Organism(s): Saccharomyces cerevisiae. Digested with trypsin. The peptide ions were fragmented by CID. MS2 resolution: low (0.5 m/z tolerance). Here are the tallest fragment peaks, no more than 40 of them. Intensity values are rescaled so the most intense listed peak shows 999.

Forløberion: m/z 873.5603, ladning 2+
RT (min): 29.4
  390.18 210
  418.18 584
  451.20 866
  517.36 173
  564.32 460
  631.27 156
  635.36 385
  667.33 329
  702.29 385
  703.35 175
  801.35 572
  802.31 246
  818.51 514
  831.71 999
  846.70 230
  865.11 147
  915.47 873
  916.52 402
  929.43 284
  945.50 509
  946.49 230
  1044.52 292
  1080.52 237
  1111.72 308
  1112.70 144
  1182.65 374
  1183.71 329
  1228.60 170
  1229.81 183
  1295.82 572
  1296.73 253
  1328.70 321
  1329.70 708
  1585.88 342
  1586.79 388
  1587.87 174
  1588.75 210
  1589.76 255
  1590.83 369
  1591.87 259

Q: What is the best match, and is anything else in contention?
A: (itraq8)-IVNAVNPVAIK(itraq8) - very high

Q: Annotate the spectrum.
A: a1 390.18, b1 418.18, y1 451.20, b2 517.36, y2 564.32, b3 631.27, y3 635.36, b4 702.29, b4+i 703.35, b5 801.35, b5+i 802.31, b6 915.47, b6+i 916.52, y6 945.50, y6+i 946.49, y7 1044.52, b8 1111.72, b8+i 1112.70, b9 1182.65, b9+i 1183.71, y9 1229.81, b10 1295.82, b10+i 1296.73, y10 1328.70

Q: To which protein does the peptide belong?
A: Elongation factor 3A (YEF3, P16521), residues 117 to 127.

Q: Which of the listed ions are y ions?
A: y1, y2, y3, y6, y7, y9 and y10.

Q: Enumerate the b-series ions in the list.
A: b1, b2, b3, b4, b5, b6, b8, b9 and b10.

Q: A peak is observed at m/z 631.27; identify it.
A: At m/z 631.27: b3, corresponding to the first 3 residues (IVN), charge 1+.